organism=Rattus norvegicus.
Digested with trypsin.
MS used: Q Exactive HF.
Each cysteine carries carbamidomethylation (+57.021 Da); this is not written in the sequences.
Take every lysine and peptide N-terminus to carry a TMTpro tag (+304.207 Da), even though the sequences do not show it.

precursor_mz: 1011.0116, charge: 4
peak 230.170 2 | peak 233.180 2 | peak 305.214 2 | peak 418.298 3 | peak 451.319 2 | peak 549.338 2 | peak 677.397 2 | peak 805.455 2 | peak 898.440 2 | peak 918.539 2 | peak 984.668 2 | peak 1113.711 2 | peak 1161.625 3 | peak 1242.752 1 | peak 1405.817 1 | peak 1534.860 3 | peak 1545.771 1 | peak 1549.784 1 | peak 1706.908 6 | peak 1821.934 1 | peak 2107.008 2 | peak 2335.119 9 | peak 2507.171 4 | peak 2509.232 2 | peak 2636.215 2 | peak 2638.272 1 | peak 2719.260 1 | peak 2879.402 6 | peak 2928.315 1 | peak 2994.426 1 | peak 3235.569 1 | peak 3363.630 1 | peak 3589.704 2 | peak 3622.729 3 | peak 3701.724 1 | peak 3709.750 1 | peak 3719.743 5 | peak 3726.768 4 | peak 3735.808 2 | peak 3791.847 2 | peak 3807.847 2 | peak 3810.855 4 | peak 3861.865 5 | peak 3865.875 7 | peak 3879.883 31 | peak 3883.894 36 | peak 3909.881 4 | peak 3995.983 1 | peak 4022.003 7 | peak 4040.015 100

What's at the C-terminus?
Residue: lysine (K).

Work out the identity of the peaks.
2335.119 -> b16 | 1706.908 -> y9 | 2507.171 -> b18 | 1534.860 -> y7 | 1161.625 -> b7 | 418.298 -> b1 | 2509.232 -> y15 | 451.319 -> y1 | 805.455 -> b4 | 984.668 -> y3 | 1113.711 -> y4 | 2636.215 -> b19 | 549.338 -> b2 | 677.397 -> b3 | 305.214 -> cleaved tag | 918.539 -> b5 | 2107.008 -> b14 | 1405.817 -> y6 | 2638.272 -> y16 | 2928.315 -> b21 | 1242.752 -> y5 | 1821.934 -> y10

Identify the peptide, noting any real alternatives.
LMQQLQDLEECREELDGDEYEETKK
Confidence: almost certain, 99%

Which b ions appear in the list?
b1, b2, b3, b4, b5, b7, b14, b16, b18, b19 and b21.

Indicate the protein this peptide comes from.
Protein LZIC (Lzic, Q5PQN7), residues 23 to 47.